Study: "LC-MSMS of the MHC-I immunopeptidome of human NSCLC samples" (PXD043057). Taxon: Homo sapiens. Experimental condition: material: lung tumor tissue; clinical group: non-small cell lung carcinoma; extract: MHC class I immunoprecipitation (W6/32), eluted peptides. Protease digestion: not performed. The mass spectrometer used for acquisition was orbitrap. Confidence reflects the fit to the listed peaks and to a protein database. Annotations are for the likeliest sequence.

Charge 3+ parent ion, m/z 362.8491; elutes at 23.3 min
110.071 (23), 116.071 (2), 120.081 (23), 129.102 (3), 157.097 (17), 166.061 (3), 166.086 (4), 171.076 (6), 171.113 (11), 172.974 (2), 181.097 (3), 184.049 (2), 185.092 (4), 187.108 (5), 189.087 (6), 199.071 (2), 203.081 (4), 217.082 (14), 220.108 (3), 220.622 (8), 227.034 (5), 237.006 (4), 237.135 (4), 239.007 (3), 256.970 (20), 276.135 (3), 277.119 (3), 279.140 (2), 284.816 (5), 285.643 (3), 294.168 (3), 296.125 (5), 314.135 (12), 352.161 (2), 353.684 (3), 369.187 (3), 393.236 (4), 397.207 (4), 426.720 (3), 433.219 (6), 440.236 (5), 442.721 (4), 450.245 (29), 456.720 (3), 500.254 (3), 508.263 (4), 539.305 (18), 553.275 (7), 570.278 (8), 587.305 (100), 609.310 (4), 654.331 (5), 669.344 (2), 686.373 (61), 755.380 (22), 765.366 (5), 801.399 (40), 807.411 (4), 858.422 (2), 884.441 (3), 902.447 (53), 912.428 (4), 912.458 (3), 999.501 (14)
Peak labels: y1+ at 166.086; y3+ at 450.245; y4+ at 587.305; y5+ at 686.373; y6+ at 801.399; y7+ at 902.447; y8+ at 999.501; y8++ at 500.254; b2+ at 185.092; y2-H2O+ at 276.135; y2-NH3+ at 277.119; y3-NH3+ at 433.219; y4-NH3+ at 570.278; y4-NH3++ at 285.643; y5-NH3+ at 669.344; y7-H2O+ at 884.441; y7-H2O++ at 442.721; a2+ at 157.097; int(TD-CO) at 189.087; int(TD-H2O) at 199.071; int(TD) at 217.082; int(VH) at 237.135; int(HR) at 294.168; int(PTD-H2O) at 296.125; int(PTD) at 314.135; int(DVH) at 352.161; int(VHR) at 393.236; int(DVHR) at 508.263; imm. H at 110.071; imm. F at 120.081
Top hit: SPTDVHRQF
Estimated confidence: 0.99
Close rivals: n/a
PTMs: none
Molecular formula: C47H71N15O15
Intensity explained: 71%
Cleavages seen: 7 of 8
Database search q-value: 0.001
Protein match: Nuclear factor NF-kappa-B p105 subunit (NFKB1, P19838)
Taxon: Homo sapiens
Order not shown by the fragments: R7-Q8